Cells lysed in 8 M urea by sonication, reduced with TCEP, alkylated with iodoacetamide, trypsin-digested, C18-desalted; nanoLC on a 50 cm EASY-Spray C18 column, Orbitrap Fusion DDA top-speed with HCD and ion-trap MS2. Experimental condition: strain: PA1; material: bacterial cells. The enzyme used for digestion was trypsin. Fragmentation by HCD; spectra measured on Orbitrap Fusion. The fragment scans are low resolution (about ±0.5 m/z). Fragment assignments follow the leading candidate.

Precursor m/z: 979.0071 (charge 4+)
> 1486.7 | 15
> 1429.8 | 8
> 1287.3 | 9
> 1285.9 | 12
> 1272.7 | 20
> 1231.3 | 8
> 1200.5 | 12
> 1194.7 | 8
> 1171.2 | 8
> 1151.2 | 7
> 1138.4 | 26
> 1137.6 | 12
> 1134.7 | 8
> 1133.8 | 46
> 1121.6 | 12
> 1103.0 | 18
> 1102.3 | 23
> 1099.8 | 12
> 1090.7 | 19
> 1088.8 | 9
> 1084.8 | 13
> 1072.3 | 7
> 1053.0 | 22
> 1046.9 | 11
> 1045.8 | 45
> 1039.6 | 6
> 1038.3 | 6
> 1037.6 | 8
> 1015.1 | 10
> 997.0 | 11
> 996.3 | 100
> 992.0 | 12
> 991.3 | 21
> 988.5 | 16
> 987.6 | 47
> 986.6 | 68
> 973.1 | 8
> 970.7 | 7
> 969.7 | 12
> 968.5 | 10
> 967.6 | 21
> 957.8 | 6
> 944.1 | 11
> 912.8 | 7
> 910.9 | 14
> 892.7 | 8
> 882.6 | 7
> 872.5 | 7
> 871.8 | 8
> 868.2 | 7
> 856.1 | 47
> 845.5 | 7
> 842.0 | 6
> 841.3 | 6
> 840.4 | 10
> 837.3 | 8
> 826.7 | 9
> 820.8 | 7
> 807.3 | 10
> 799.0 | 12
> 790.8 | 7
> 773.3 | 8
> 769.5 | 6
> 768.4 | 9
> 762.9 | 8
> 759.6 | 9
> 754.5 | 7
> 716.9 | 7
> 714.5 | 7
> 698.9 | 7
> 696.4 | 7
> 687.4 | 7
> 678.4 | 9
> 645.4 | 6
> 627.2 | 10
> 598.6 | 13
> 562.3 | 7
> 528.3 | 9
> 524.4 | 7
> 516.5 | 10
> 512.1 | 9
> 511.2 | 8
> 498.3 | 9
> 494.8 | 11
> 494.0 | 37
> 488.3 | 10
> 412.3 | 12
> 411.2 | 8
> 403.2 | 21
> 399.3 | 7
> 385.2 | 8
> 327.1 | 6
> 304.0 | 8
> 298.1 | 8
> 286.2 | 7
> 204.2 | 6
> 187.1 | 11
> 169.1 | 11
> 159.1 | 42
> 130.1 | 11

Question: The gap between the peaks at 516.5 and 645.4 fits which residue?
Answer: The two peaks differ by 128.9; this matches glutamate (E), residue mass 129.0.

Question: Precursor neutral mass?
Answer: Take the m/z, subtract 1.00728, multiply what remains by 4, and you get 3911.999 Da.

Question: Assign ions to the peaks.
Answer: 204.2: y2; 562.3: y5; 986.6: y9; 494.0: y9++; 1099.8: y10; 1285.9: y11; 1429.8: y13; 837.3: y15++; 967.6: y17++; 996.3: y18++; 1045.8: y19++; 1102.3: y20++; 1137.6: y21++; 1053.0: y29+++; 1090.7: y30+++; 1171.2: y32+++; 187.1: b2; 403.2: b4; 516.5: b5; 645.4: b6; 872.5: b8; 856.1: b16++; 912.8: b17++; 1121.6: b21++; 130.1: y1-NH3; 298.1: b3-H2O; 385.2: b4-H2O; 498.3: b5-H2O; 159.1: immonium W; 987.6: y9 13C

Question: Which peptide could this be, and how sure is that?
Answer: VSESIEINAPADKVWAIVGNFQDGSWIPVVEKTEGK (confident, 99%)

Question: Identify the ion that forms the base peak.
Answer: At m/z 996.3: y18++, corresponding to the last 18 residues (GNFQDGSWIPVVEKTEGK), charge 2+.

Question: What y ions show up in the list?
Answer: y2, y5, y9, y10, y11, y13, y15, y17, y18, y19, y20, y21, y29, y30 and y32.

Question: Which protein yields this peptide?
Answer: MxaD family protein (TK0001_4135, A0A2N9ATS0), residues 40 to 75 (shared; other genes: 2).